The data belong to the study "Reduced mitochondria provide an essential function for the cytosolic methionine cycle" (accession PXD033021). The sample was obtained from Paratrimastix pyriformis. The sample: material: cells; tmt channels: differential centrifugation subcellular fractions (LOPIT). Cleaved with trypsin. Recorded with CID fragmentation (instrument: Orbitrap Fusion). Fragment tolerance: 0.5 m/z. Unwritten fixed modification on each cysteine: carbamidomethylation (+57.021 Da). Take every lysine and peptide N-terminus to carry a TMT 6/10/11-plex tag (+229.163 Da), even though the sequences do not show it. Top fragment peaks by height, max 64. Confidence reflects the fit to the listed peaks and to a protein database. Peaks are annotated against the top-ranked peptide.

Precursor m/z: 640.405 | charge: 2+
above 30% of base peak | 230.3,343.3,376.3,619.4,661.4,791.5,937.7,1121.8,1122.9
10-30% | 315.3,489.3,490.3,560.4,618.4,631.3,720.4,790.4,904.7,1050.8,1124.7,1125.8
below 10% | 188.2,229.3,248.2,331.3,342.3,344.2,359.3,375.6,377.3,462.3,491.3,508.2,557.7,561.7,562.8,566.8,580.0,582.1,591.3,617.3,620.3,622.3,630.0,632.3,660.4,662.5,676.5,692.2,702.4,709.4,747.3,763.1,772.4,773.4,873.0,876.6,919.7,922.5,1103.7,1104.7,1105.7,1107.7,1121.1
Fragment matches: y6 (937.7), b3 (619.4), y4 (661.4), b1 (343.3), y1 (376.3), b5 (791.5), y2 (489.3), b6 (904.7), y5 (790.4), parent-18^2 (631.3), b2 (490.3), y3 (560.4), a1 (315.3), b4 (720.4), y5-18 (772.4), a3 (591.3), b3 isotope (620.3), y4 isotope (662.5), a2 (462.3), a6 (876.6), y1-17 (359.3), y1 isotope (377.3), b4-18 (702.4), b2 isotope (491.3)
Likeliest peptide: IFETAIK (almost certain)
PTMs: only the fixed ones
Molecular formula: C55[13C]8H104N10[15N]2O15
Backbone bonds with an ion: 6 of 6
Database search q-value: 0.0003
Organism: Paratrimastix pyriformis